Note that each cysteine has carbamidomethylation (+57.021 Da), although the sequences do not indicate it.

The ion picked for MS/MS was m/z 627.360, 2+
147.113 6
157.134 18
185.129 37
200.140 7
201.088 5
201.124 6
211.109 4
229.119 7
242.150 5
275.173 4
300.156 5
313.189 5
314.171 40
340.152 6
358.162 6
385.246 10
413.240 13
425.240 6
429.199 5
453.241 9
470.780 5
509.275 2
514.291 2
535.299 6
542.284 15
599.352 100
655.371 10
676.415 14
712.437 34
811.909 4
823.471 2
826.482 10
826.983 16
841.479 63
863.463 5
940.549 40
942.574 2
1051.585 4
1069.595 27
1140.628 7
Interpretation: LAEVEIPNIQK
P(correct): 50%
Alternative assignments: IAEVEIPNIQK (confidence 50%)
Neutral mass: 1252.705 Da
Interpreted peaks for the leading candidate:
ion	m/z
y1	147.113
a2	157.134
b2	185.129
int(AE)	201.088
int(EV-CO)	201.124
int(EV-H2O)	211.109
int(EV)	229.119
int(IQ)	242.150
y2	275.173
int(AEV)	300.156
b3	314.171
int(EVE-H2O)	340.152
int(EVE)	358.162
a4	385.246
b4	413.240
int(AEVE)	429.199
y8++	470.780
a5	514.291
y9++	535.299
b5	542.284
y5	599.352
b6	655.371
y6	712.437
y7-H2O	823.471
y7	841.479
y8	940.549
y9-H2O	1051.585
y9	1069.595
y10	1140.628

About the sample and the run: The sample originates from Homo sapiens. The spectra were recorded with HCD fragmentation.